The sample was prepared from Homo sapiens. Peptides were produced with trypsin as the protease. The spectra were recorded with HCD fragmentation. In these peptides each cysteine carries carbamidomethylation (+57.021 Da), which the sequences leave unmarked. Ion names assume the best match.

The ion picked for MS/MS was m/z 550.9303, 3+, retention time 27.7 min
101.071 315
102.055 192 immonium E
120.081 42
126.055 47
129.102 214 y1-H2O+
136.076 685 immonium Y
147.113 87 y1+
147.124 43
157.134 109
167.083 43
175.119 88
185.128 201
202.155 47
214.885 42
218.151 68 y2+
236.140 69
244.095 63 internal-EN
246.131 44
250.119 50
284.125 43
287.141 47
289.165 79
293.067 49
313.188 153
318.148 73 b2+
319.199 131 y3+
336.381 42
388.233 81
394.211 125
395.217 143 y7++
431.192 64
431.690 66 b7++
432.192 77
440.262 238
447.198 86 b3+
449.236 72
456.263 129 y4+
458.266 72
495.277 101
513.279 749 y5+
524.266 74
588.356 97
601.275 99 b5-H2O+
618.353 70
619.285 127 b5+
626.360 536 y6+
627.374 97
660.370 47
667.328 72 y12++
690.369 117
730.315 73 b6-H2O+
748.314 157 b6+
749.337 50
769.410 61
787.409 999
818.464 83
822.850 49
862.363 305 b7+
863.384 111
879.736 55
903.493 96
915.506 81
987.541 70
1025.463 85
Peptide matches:
* [Acetyl]-M[Oxidation]KETAENYLGHTAK	99%
Neutral mass: 1649.769 Da
Residues the ladder does not order: M1-K2, T4-A5